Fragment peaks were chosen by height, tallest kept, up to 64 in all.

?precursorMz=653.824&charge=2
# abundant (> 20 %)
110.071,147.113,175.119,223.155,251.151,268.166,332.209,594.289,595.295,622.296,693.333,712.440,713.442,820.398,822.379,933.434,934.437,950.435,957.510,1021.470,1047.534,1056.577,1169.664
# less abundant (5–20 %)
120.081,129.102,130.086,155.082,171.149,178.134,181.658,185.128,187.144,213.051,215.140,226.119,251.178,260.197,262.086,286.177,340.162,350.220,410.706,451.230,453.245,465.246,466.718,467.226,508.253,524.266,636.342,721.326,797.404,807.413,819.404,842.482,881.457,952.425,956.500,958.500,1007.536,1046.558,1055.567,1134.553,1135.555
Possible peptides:
* ATLAQEAGNFER - confident, 99%
Bond coverage: 8 of 11; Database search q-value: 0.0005; From protein: ESAT-6-like protein EsxB (esxB, P9WNK5); Species: Mycobacterium tuberculosis; Precursor neutral mass: 1305.633 Da
Matched peaks: 175.119 (y1); 451.230 (y3); 622.296 (y5); 693.333 (y6); 822.379 (y7); 950.435 (y8); 1021.470 (y9); 1134.553 (y10); 286.177 (b3); 466.718 (y8-H2O^2+); 155.082 (b2-H2O); 268.166 (b3-H2O); 120.081 (F immonium); 1135.555 (y10 isotope)

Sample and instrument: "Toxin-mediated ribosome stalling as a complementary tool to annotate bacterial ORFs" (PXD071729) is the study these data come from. Biological source: Mycobacterium tuberculosis H37Rv. Digestion protease: trypsin. The mass spectrometer was Orbitrap Eclipse.